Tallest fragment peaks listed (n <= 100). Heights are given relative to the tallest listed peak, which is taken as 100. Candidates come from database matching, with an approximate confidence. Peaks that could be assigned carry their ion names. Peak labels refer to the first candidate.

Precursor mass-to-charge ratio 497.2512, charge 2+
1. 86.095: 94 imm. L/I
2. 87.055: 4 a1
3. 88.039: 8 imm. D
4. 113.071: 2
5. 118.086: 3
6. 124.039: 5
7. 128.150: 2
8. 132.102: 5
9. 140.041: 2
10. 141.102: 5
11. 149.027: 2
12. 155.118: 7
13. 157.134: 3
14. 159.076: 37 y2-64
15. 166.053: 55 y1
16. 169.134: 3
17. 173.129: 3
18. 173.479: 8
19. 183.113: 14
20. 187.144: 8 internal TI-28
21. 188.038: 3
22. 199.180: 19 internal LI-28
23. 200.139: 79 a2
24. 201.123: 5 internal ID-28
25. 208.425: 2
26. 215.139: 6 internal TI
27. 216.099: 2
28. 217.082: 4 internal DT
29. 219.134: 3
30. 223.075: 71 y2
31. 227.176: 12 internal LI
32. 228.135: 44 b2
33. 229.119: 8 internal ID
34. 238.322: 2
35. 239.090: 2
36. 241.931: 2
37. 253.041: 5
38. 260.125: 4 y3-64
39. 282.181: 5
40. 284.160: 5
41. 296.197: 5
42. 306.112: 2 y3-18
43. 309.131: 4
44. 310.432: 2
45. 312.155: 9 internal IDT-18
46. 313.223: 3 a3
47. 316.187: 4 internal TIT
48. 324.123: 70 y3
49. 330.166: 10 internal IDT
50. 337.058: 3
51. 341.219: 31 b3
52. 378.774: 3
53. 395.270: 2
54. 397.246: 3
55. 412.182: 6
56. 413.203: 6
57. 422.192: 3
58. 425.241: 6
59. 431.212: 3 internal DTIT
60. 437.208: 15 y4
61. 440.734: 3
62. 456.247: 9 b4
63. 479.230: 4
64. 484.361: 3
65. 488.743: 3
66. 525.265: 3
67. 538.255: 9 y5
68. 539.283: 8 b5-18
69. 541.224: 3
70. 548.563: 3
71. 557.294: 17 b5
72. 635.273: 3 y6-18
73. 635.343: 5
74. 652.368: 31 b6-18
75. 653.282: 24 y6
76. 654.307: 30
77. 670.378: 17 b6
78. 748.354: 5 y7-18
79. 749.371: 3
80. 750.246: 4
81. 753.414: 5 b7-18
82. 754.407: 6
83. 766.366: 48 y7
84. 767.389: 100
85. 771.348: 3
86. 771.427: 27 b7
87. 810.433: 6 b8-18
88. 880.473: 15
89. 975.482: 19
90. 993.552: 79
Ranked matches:
- NLIDTITGM(ox) 99%
Modifications: oxidation on M9 | Chemical formula: C41H72N10O16S | Theoretical neutral mass: 992.4848 Da | Error: +3.0 ppm | Cleavages seen: 7 of 8 | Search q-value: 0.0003 | Order taken from the database: N1-L2

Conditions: This one is from Homo sapiens. The sample: run type: fraction series; strain: SK-N-MC expressing HLA-A*02:01; material: cells; health: Ewing sarcoma; treatment: untreated; extract: HLA class I peptides (bb7.2 immunoprecipitation); fraction: 6. Sample preparation did not include digestion with a protease. Mass spectrometer used: Orbitrap Fusion.